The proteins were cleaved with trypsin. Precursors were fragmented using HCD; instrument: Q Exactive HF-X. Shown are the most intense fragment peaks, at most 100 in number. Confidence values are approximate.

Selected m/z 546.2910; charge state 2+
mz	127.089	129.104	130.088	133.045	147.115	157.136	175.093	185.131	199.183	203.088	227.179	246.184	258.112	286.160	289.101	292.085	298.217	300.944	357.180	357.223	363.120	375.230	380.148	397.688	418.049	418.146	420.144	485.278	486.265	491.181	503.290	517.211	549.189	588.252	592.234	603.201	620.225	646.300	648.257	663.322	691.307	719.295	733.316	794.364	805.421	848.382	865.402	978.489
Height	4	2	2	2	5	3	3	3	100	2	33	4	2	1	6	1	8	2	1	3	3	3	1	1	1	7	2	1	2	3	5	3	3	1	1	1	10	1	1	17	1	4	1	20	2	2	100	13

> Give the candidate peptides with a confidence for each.
IIAMC(cam)QEVK, 99%

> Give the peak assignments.
129.104 y1-H2O, 130.088 y1-NH3, 133.045 Imm-C(cam), 147.115 y1, 157.136 internal IA-CO, 175.093 internal AM-CO, 185.131 internal IA, 199.183 a2, 203.088 internal AM, 227.179 b2, 246.184 y2, 258.112 internal QE, 289.101 internal C(cam)Q, 292.085 internal MC(cam), 298.217 b3, 357.180 internal QEV, 363.120 internal AMC(cam), 375.230 y3, 397.688 y6^2, 418.146 internal C(cam)QE, 420.144 internal MC(cam)Q, 485.278 y4-H2O, 486.265 y4-NH3, 491.181 internal AMC(cam)Q, 503.290 y4, 517.211 internal C(cam)QEV, 549.189 internal MC(cam)QE, 646.300 y5-NH3, 663.322 y5, 794.364 y6, 848.382 y7-NH3, 865.402 y7, 978.489 y8